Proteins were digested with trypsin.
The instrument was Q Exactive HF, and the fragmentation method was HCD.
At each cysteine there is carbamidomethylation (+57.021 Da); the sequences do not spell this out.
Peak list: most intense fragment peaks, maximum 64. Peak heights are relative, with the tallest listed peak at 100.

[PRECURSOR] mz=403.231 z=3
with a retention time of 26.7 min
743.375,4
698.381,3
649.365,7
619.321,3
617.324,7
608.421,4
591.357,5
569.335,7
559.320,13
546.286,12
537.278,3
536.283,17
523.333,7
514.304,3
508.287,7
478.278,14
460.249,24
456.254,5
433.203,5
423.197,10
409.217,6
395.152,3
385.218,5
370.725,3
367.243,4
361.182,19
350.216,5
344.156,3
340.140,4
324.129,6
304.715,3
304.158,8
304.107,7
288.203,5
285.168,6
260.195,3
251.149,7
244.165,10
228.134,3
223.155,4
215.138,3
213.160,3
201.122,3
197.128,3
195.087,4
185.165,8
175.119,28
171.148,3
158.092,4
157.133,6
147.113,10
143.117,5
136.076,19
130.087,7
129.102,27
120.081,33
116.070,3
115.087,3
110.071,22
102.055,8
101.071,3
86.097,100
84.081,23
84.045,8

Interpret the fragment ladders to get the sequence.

A precursor at m/z 403.231 with charge 3+ means a neutral mass of 1206.671 Da.

Here is the y series, read from the C-terminus and starting from water plus a proton (19.018):
y1 175.119: +156.101 = R
y2 304.158: +129.039 = E
y3 433.203: +129.045 = E
y4 546.286: +113.083 = L/I
y5 617.324: +71.038 = A
Step from the final y ion to the whole peptide (MH+): 590.35 = a gap, not read here

b ladder, starting at 1.007 for a proton, read from the N-terminus:
b2 251.149: +250.142 = a gap, perhaps H + L/I
b3 350.216: +99.067 = V
b4 478.278: +128.062 = Q
b5 591.357: +113.079 = L/I

These singly charged ions give only part of the sequence: <250.142>VQLALEER. Each L may be isoleucine.

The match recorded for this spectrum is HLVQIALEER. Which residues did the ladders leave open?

250.142: HL, 250.143 by calculation
The whole peptide comes to 1206.672 Da, against 1206.671 measured.

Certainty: 99%
Fragment annotation:
- 84.045: Imm-E-H2O
- 86.097: Imm-L/I
- 101.071: Imm-Q
- 102.055: Imm-E
- 110.071: Imm-H
- 158.092: y1-NH3
- 175.119: y1
- 223.155: a2
- 251.149: b2
- 304.158: y2
- 350.216: b3
- 433.203: y3
- 478.278: b4
- 508.287: b9-H2O(2+)
- 546.286: y4
- 591.357: b5
- 617.324: y5